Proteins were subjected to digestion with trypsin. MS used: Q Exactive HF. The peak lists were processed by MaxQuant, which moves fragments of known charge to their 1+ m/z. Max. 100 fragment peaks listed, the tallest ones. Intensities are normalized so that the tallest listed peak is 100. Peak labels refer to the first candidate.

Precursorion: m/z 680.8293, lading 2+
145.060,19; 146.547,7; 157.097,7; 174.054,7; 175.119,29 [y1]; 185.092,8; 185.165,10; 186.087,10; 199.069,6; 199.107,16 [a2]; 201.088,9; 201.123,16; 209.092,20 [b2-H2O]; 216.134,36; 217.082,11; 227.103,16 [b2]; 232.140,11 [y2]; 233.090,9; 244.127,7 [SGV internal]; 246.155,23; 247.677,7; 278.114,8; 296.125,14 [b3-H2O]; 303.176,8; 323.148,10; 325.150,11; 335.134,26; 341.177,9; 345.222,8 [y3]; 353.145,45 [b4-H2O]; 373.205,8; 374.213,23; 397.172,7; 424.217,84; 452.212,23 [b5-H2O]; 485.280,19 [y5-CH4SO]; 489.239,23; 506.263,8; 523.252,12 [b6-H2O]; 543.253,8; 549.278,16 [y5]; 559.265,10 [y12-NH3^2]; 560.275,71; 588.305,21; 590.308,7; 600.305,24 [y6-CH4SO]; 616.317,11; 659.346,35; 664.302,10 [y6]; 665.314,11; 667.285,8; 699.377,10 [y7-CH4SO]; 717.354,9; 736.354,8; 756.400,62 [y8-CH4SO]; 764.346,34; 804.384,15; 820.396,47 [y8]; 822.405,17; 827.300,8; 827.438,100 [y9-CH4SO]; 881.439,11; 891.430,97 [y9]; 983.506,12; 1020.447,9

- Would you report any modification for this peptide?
  Yes, it is modified: oxidation on M11.

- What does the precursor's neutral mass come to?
  It is 1359.644 Da, since (m/z − 1.00728) × 2 gives that value.

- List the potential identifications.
  EPSGVAGVDGM[Oxidation]LGR
Probability correct: 99%
Competing matches: nothing close